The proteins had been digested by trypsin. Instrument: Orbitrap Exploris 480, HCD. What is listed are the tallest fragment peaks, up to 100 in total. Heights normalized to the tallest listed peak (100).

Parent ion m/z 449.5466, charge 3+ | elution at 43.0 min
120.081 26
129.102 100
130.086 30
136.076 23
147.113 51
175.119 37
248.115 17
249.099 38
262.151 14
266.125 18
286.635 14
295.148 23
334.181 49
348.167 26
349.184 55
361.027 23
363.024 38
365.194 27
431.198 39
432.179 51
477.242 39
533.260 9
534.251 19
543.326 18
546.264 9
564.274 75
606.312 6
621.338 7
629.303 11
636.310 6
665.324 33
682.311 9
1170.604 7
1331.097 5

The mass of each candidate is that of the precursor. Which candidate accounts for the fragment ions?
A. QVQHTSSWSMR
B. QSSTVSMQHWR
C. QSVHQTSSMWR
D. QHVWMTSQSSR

D - QHVWMTSQSSR.

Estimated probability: 99%
Annotation:
- y1, 175.119
- b2-H2O, 248.115
- b2-NH3, 249.099
- y2, 262.151
- b2, 266.125
- b3-NH3, 348.167
- y3, 349.184
- b3, 365.194
- y4, 477.242
- b4-H2O, 533.260
- b4-NH3, 534.251
- y5-H2O, 546.264
- y5, 564.274
- y6, 665.324
- b5, 682.311